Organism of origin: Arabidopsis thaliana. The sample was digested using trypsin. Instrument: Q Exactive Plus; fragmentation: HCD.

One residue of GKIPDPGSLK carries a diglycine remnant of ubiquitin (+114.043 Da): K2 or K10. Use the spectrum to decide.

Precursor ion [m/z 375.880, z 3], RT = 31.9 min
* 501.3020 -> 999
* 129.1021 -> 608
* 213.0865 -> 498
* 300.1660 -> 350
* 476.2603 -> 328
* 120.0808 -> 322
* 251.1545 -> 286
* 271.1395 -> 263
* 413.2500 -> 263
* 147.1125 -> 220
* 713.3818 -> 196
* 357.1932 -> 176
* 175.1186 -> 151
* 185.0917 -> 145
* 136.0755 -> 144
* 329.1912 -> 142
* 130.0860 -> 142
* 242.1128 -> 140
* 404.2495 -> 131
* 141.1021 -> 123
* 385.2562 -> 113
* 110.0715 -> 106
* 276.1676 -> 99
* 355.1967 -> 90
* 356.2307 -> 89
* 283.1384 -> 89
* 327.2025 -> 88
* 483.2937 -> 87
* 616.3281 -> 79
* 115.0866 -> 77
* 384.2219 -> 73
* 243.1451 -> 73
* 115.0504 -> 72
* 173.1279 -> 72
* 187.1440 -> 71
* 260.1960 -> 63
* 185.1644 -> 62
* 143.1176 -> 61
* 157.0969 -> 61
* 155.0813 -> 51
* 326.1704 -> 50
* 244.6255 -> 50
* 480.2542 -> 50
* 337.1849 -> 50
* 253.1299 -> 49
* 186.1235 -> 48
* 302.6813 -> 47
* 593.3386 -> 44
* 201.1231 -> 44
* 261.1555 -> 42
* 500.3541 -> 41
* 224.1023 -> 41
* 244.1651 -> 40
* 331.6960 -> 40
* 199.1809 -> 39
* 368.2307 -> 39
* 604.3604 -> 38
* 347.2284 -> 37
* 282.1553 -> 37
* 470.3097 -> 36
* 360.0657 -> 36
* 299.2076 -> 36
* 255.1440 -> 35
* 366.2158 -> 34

On the basis of y5(2+) at 251.1545, b2 at 300.1660 and y5 at 501.3020, the site that fits is K2, not K10. The modification is located at K2, i.e. GK(+114.04)IPDPGSLK.

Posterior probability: 0.99
Peak annotations: {"129.1021": "y1-H2O", "130.0860": "y1-NH3", "147.1125": "y1", "224.1023": "int(PGS-H2O)", "242.1128": "int(PGS)", "251.1545": "y5(2+)", "260.1960": "y2", "282.1553": "b2-H2O", "283.1384": "b2-NH3", "300.1660": "b2", "326.1704": "int(IPD)", "347.2284": "y3", "355.1967": "int(PGSL)", "357.1932": "y7(2+)", "385.2562": "a3", "404.2495": "y4", "413.2500": "b3", "483.2937": "y5-H2O", "501.3020": "y5", "616.3281": "y6", "713.3818": "y7"}